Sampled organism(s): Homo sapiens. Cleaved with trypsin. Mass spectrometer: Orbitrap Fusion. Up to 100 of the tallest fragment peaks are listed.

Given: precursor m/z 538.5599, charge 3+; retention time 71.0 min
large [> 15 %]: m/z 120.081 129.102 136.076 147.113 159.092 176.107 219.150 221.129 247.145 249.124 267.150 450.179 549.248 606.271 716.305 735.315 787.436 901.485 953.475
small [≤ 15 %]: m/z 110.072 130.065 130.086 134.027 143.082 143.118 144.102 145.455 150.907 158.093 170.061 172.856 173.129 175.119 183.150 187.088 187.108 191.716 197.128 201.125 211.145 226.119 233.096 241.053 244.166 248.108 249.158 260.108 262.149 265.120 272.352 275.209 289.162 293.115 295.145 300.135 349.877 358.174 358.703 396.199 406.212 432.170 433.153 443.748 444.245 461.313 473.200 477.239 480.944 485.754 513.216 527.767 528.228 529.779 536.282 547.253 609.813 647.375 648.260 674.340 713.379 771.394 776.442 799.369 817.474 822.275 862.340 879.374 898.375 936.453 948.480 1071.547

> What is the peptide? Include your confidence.
KNDDGWYEGVC[Carboxymethyl]NR
Conf.: 0.99
Could also be: nothing close

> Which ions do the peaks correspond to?
136.076 -> imm. Y, 158.093 -> y1-NH3, 159.092 -> imm. W, 175.119 -> y1, 226.119 -> b2-NH3, 289.162 -> y2, 358.174 -> b3, 432.170 -> y3-H2O, 433.153 -> y3-NH3, 450.179 -> y3, 473.200 -> b4, 549.248 -> y4, 606.271 -> y5, 716.305 -> b6, 735.315 -> y6, 862.340 -> b7-NH3, 879.374 -> b7, 898.375 -> y7